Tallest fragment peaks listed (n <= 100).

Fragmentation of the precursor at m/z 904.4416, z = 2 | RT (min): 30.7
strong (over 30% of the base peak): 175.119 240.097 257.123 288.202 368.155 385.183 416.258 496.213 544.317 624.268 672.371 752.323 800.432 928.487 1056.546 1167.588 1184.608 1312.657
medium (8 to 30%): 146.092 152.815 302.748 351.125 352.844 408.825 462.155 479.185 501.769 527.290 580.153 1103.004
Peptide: (pyro)-QQQQQQQQQQQQLR
Certainty: 99%
Elemental formula: C72H118N28O27 | Calculated monoisotopic mass: 1806.8721 Da | Mass error: -1.9 ppm | Share of listed intensity explained: 85% | Bonds covered: 12 of 13 | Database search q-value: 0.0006 | Measured neutral mass: 1806.869 Da | Residues the ladder does not order: Q1-Q2
Identified fragments: 175.12 (y1+); 240.10 (b2+); 257.12 (int. QQ); 288.20 (y2+); 351.13 (b3-NH3+); 368.16 (b3+); 385.18 (int. QQQ); 416.26 (y3+); 479.19 (b4-NH3+); 496.21 (b4+); 527.29 (y4-NH3+); 544.32 (y4+); 624.27 (b5+); 672.37 (y5+); 752.32 (b6+); 800.43 (y6+); 928.49 (y7+); 1056.55 (y8+); 1167.59 (y9-NH3+); 1184.61 (y9+); 1312.66 (y10+)

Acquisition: Biological source: Chlamydomonas reinhardtii. Cell lysis, protein N-termini and lysines butyrylated with light (wild type) or heavy 13C4 (mutant) NHS-butyrate, 1:1 mixing, ArgC-like trypsin digestion, SCX N-terminal peptide enrichment, methionine oxidation; nanoLC C18, Q Exactive HF DDA top-8. Recorded for this sample: material: cells; extract: N-terminal peptides enriched by strong cation exchange; mix: wild type (light label) and metacaspase mutant (heavy label). Peptides were produced with trypsin as the protease. For these measurements the instrument was Q Exactive HF and fragmentation was done by HCD.